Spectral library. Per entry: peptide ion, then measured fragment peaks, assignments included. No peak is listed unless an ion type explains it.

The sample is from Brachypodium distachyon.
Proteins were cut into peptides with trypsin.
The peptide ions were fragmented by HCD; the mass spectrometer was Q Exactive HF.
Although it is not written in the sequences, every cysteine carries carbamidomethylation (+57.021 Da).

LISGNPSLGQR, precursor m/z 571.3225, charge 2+
175.119 52 y1
199.180 92 a2
227.175 24 b2
240.134 12 internal ISG-H2O
258.144 11 internal ISG
657.369 57 y6
828.426 15 y8
915.466 100 y9
Chance of being right: 0.99

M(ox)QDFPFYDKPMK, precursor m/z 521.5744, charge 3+
120.081 100 immonium F
129.102 53 y1-H2O
130.086 21 y1-NH3
136.076 70 immonium Y
147.113 24 y1
375.207 39 y3
391.200 17 y6^2
474.198 15 b4-CH4SO
503.297 13 y4
538.197 25 b4
618.329 11 y5
781.397 26 y6
928.462 9 y7
Chance of being right: 0.99

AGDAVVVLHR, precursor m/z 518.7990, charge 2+
110.072 56 immonium H
175.119 100 y1
244.093 37 b3
287.136 11 a4
315.129 21 b4
425.260 12 y3
524.331 20 y4
623.398 43 y5
722.467 18 y6
Chance of being right: 0.99

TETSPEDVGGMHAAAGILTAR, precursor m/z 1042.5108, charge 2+
175.119 39 y1
203.103 13 a2
231.097 43 b2
314.137 18 b3-H2O
332.147 10 b3
342.130 40 internal PED
347.202 25 y3
401.167 22 b4-H2O
441.194 17 internal PEDV
460.287 27 y4
630.392 28 y6
662.865 15 y14^2
701.432 31 y7
720.375 11 y15^2
772.468 49 y8
833.423 67 y17^2
841.357 11 b8-H2O
843.503 45 y9
876.943 16 y18^2
927.465 22 y19^2
980.563 52 y10
1111.599 11 y11
1168.628 26 y12
1225.651 100 y13
1241.506 10 b12
1324.714 33 y14
1439.733 14 y15
1568.779 18 y16
1665.853 33 y17
Chance of being right: 0.99